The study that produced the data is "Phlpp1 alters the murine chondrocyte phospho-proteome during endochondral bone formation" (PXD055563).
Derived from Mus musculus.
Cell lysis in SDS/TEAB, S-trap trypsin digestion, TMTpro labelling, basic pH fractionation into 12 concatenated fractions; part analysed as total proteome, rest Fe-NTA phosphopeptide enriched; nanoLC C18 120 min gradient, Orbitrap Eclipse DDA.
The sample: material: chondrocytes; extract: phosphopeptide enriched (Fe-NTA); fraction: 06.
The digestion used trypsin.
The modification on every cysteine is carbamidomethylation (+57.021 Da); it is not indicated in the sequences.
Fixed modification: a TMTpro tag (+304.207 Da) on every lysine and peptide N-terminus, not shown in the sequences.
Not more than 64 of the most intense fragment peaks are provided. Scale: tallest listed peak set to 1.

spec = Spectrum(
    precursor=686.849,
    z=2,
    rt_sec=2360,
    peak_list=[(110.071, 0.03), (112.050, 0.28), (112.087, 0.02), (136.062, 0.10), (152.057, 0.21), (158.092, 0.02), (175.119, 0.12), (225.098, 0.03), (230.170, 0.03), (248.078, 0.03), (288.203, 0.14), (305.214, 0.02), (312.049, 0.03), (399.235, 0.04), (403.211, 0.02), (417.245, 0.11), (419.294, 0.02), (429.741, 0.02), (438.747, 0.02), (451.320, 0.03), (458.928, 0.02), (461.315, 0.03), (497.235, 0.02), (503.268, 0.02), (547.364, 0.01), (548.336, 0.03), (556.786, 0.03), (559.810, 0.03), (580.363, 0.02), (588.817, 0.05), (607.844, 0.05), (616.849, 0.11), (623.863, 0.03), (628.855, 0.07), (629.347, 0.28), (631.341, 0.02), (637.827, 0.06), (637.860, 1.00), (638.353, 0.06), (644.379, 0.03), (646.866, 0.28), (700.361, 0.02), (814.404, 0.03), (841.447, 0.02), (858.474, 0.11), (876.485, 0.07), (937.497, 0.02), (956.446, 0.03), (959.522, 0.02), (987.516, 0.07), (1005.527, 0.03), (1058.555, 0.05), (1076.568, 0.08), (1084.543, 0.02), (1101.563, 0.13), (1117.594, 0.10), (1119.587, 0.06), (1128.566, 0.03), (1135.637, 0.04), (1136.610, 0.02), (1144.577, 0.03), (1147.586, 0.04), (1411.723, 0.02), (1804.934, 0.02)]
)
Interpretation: RNS(ph)VDELR
Certainty: firm
Close rivals: n/a
Modifications: phosphorylation on S3; Molecular formula: C47[13C]7H95N16[15N]2O21P; Calculated monoisotopic mass: 1371.6832 Da; Cleavages seen: 5 of 7; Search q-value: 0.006; From protein: CD2-associated protein (Cd2ap, Q9JLQ0); Protein's organism: Mus musculus; Measured neutral mass: 1371.683 Da; Residues the ladder does not order: N2-S3, V4-D5
Annotated peaks: 637.860 precursor-H3PO4++, 288.203 y2, 175.119 y1, 858.474 b5-H3PO4, 417.245 y3, 987.516 b6-H3PO4, 399.235 y3-H2O, 644.379 b3-H3PO4, 956.446 b5, 461.315 b1, 814.404 y7-H3PO4, 305.214 whole tag, 700.361 y6-H3PO4, 112.087 imm R-NH3, 631.341 y5, 429.741 b5-H3PO4++, 158.092 y1-NH3, 547.364 a2